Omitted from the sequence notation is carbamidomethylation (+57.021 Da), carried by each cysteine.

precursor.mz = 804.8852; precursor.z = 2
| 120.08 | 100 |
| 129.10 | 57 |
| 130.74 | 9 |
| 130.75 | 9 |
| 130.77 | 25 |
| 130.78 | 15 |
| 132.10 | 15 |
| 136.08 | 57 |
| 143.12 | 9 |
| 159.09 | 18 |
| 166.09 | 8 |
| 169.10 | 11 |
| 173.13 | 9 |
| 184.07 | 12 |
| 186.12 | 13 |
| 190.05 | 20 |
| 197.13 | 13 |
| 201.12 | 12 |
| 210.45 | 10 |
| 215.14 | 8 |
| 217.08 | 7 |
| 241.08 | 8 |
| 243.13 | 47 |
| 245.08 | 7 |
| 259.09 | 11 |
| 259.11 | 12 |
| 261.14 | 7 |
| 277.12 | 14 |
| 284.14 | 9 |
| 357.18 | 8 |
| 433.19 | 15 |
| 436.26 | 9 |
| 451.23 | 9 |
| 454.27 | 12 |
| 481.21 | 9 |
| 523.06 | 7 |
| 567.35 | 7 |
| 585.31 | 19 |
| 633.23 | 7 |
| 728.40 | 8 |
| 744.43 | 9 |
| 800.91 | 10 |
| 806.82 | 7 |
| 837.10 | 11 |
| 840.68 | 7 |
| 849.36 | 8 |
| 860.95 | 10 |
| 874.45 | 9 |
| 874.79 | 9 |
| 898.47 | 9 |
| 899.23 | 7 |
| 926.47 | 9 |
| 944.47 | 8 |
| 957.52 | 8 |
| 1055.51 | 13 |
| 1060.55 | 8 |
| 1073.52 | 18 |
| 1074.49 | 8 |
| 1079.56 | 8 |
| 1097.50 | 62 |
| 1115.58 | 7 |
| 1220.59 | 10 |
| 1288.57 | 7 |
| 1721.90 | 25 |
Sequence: EGKLEGLTDEFEEL (60%)
Observed mass: 1607.756 Da
Marked peaks:
120.08: imm F
132.10: y1
243.13: y2-18
261.14: y2
1055.51: b10-17

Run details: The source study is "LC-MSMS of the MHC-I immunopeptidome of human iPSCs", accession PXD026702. Sample from Homo sapiens. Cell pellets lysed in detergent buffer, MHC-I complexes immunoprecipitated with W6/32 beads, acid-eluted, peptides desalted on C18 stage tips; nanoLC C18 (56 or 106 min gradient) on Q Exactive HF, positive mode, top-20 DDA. Protease: none. Acquired on Q Exactive HF.